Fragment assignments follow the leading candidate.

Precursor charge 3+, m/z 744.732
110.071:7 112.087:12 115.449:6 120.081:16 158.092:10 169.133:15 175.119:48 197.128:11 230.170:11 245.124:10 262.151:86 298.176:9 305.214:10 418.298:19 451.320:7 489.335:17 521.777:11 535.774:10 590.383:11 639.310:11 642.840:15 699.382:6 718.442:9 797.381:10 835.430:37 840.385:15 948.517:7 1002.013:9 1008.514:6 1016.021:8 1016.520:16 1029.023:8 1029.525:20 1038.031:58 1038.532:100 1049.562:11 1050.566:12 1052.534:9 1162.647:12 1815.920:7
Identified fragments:
175.119,y1 +R
262.151,y2 +S
639.310,y5 +TFE
835.430,y7 +PV
948.517,y8 +I
1049.562,y9 +T
1162.647,y10 +I
418.298,b1 +[+304.2071]-L
489.335,b2 +A
590.383,b3 +T
718.442,b4 +Q
158.092,y1-NH3
245.124,y2-NH3
1052.534,b7-H2O
169.133,internal-PV-CO
197.128,internal-PV
298.176,internal-PVT
112.087,R-NH3 immonium
120.081,F immonium
305.214,whole tag
1050.566,y9 isotope
Likeliest peptide: [+304.2071]-LATQSNEITIPVTFESR with a sodium ion in place of a proton (+21.982 Da); the site is not settled, fairly high
Protein match: Heat shock protein beta-1 (HSPB1, P04792)
Location: 172-188
Protein's organism: Homo sapiens
Observed mass: 2231.174 Da

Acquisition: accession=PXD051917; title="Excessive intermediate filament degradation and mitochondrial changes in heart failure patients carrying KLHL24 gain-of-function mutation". Source organism: Homo sapiens. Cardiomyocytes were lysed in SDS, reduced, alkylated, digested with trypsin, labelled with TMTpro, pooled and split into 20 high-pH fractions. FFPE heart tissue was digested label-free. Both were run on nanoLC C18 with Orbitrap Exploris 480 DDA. The proteins underwent trypsin digestion. Instrument: Orbitrap Exploris 480; fragmentation: HCD.